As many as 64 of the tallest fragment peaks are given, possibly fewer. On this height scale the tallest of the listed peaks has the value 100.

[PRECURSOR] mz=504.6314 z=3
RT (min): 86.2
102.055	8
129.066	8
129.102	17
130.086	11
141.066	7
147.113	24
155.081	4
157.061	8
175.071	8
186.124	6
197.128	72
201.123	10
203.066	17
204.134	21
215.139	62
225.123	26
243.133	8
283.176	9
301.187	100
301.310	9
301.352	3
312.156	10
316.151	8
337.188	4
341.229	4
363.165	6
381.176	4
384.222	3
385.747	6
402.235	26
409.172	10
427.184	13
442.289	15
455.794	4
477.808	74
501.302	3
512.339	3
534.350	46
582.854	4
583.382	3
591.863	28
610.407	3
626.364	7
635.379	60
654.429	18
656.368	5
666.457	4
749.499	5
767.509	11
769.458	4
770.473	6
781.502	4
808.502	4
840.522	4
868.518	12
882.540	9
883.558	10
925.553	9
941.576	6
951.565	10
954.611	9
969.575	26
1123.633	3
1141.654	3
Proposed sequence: ELSDIALRIVTPGK [0.99]
Calculated monoisotopic mass: 1510.8719 Da; Bonds covered: 11 of 13; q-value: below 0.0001; Protein: Fructose-bisphosphate aldolase C (Aldoc, P05063); Taxon: Mus musculus
Ions assigned: 102.055 -> a1; 129.102 -> y1-18; 130.086 -> y1-17; 147.113 -> y1; 155.081 -> int PG; 175.071 -> int SD-28; 186.124 -> y2-18; 201.123 -> int LS; 203.066 -> int SD; 204.134 -> y2; 215.139 -> a2; 225.123 -> b2-18; 243.133 -> b2; 283.176 -> y3-18; 301.187 -> y3; 312.156 -> b3-18; 316.151 -> int LSD; 341.229 -> int ALR; 384.222 -> y4-18; 385.747 -> y7(2+); 402.235 -> y4; 427.184 -> b4-18; 442.289 -> y8(2+); 477.808 -> y9(2+); 501.302 -> y5; 534.350 -> y10(2+); 582.854 -> y11-18(2+); 591.863 -> y11(2+); 635.379 -> y12(2+); 954.611 -> y9

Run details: Material from Mus musculus was analysed. Recorded for this sample: strain: C57BL/10J; extract: SDS lysate, MED FASP LysC and trypsin digest. Protease for the digest: trypsin. Instrument = Q Exactive HF; fragmentation = HCD.